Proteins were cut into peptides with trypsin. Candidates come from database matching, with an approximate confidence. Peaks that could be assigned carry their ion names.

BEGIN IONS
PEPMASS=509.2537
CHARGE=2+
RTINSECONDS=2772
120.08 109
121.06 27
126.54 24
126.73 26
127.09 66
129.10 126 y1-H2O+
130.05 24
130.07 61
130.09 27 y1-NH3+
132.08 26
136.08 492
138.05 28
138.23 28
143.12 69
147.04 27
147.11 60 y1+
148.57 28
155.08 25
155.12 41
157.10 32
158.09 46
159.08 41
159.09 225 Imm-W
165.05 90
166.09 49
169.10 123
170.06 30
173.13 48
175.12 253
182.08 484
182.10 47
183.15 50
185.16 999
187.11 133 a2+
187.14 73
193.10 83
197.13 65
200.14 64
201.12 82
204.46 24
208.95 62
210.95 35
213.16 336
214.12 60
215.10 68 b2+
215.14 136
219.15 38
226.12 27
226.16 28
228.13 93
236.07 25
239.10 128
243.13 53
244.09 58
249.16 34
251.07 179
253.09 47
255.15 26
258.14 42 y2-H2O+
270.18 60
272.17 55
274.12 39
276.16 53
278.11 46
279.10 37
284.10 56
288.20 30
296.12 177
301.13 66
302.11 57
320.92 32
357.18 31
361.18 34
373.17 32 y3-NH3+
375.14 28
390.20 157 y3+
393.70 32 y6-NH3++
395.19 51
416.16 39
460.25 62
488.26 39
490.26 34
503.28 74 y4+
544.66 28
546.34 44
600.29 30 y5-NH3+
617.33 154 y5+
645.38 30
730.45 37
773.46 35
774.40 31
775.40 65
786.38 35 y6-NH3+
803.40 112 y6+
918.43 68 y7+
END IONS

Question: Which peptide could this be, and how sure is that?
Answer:
#1 VDWNINEK, 99%

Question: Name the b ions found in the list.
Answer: b2.

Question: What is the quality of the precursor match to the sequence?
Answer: The computed m/z is 509.2536; the error is therefore +0.1 ppm.